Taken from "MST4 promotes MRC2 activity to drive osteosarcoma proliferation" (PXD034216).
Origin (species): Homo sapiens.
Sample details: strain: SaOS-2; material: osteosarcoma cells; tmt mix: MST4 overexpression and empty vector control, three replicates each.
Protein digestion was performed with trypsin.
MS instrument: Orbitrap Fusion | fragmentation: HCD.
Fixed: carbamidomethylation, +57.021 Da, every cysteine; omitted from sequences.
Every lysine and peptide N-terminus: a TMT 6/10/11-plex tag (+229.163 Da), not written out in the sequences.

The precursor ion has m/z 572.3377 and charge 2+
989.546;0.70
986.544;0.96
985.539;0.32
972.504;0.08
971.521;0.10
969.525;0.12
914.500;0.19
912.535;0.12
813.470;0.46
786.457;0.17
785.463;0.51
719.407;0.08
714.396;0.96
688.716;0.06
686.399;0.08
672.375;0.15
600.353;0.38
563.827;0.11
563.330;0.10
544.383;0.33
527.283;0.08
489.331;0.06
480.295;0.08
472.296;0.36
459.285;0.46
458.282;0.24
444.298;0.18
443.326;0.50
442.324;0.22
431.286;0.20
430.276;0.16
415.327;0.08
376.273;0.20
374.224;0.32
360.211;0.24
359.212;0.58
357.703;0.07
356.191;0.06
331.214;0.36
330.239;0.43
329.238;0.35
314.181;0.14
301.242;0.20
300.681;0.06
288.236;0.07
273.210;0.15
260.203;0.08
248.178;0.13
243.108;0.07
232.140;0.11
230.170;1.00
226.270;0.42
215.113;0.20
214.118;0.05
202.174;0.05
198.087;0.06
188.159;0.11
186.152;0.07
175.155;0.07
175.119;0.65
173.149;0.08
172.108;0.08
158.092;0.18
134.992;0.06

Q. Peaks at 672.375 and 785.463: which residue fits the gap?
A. The distance between the peaks is 113.088, which fits the residue mass of leucine or isoleucine (L/I), 113.084.

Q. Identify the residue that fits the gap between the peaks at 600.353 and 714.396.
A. The spacing of 114.043 matches asparagine (N), whose residue mass is 114.043.

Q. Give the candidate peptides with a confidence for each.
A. ELQNVVGR (0.99)

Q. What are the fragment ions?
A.
230.170 whole tag
714.396 b4
175.119 y1
359.212 b1
785.463 y7
813.470 b5
600.353 b3
472.296 b2
215.113 y2-NH3
158.092 y1-NH3
444.298 a2
430.276 y4
672.375 y6
314.181 y3-NH3
912.535 b6
232.140 y2
563.827 precursor-NH3++
563.330 precursor-H2O++
686.399 a4
356.191 internal LQN

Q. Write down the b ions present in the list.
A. b1, b2, b3, b4, b5 and b6.

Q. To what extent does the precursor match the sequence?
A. The deviation from the calculated m/z of 572.3378 is -0.2 ppm.

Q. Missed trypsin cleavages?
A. Zero missed sites.